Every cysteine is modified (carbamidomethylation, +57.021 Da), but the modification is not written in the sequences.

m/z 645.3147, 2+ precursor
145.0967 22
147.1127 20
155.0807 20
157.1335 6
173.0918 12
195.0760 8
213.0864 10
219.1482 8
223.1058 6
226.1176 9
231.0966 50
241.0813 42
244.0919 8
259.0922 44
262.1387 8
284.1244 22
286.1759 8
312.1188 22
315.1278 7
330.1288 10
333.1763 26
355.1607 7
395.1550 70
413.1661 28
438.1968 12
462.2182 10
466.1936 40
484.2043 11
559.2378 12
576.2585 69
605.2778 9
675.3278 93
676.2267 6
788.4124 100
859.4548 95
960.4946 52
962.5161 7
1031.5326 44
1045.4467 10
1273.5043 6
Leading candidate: EEATALVNEADK, firm, 99%
Mods: none; Precursor error: +0.1 ppm; Matched intensity: 78%; Cleavages seen: 10 of 11; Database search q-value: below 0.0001; Observed mass: 1288.615 Da
Annotation:
y7	788.4124
y8	859.4548
y6	675.3278
y5	576.2585
y9	960.4946
a2	231.0966
b2	259.0922
y10	1031.5326
b2-H2O	241.0813
b4-H2O	413.1661
y3	333.1763
b3-H2O	312.1188
internal-AT-CO	145.0967
y1	147.1127
internal-AT-H2O	155.0807
y5-NH3	559.2378
internal-AT	173.0918
b5-H2O	484.2043
y4	462.2182
b3	330.1288
y2	262.1387
internal-NE	244.0919
internal-TAL	286.1759
internal-NEA	315.1278

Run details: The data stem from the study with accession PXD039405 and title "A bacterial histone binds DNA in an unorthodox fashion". Sample details: organism: Bdellovibrio bacteriovorus; material: cells; extract: whole cell extract; method: Q Exactive, HCD, 120 min gradient. The protease here was trypsin. Method used for fragmentation: HCD.